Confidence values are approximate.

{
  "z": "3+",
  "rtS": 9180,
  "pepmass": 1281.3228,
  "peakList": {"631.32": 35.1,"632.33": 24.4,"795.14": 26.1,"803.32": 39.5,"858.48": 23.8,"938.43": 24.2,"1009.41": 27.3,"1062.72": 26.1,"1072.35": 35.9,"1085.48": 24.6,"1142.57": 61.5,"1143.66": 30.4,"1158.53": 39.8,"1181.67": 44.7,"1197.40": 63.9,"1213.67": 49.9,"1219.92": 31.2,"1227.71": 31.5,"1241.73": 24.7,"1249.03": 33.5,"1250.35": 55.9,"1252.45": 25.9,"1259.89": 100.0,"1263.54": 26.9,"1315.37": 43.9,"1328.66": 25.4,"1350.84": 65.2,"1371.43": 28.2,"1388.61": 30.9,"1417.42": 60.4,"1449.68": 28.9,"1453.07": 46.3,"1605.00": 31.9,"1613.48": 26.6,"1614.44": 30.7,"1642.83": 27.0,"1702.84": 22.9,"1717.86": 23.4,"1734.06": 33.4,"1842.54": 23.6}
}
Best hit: (tmt)-EEAGPGPAAGPGTQPGLYSYIRDDLFTSEIFK(tmt) - fairly high, 90%
Chemical formula: C169[13C]8H267N39[15N]2O54
Calculated mass: 3840.9616 Da
Precursor error: -3.9 ppm
Cleavages seen: 9 of 31
From protein: tRNA (uracil-5-)-methyltransferase homolog A (Trmt2a, Q8BNV1)
Species: Mus musculus
Identified fragments: {"938.43": "b8", "1009.41": "b9", "1197.40": "y18^2", "1213.67": "y8", "1252.45": "y19-H2O^2 or y19-NH3^2", "1315.37": "b24^2", "1328.66": "y9", "1371.43": "b25^2", "1388.61": "y22^2", "1417.42": "y23^2", "1449.68": "b14", "1453.07": "y24^2", "1642.83": "y29^2", "1734.06": "b31^2"}

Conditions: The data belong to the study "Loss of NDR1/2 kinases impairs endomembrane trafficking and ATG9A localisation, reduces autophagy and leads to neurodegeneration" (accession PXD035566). In terms of species, the sample is from Mus musculus. The sample: strain: C57BL/6J background; material: hippocampus; time: postnatal day 20; extract: total proteome (phospho-enrichment flow-through), high-pH reversed-phase fraction; tmt mix: 5 control and 5 Ndr1/2 double knockout hippocampi; fraction: high-pH fraction 4. The protein sample was treated with trypsin for digestion. Mass spectrometer Orbitrap Eclipse, fragmentation CID. Fragment tolerance: 0.5 m/z.